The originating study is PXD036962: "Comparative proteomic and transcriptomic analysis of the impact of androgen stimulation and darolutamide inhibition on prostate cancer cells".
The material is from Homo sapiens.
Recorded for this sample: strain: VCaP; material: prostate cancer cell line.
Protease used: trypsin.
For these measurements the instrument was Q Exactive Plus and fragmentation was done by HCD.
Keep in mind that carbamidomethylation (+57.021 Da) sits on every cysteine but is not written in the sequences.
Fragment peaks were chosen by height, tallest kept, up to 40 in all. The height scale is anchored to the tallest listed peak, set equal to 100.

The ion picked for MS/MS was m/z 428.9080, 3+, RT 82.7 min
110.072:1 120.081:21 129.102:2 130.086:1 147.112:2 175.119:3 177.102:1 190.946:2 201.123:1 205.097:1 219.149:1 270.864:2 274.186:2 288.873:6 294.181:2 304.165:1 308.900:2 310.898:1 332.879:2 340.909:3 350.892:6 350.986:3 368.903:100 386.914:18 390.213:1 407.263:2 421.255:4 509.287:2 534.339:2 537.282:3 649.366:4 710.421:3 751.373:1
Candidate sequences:
1. KGGFFVDLFVR	near certain
PTMs: none; Molecular formula: C63H93N15O14; Share of listed intensity explained: 21%; Bond coverage: 7 of 10; Protein's organism: Homo sapiens; Order not shown by the fragments: K1-F4
Fragment annotation:
- 175.119: y1 +R
- 274.186: y2 +V
- 421.255: y3 +F
- 534.339: y4 +L
- 649.366: y5 +D
- 390.213: b4
- 537.282: b5 +F
- 751.373: b7 +VD
- 509.287: a5
- 120.081: F immonium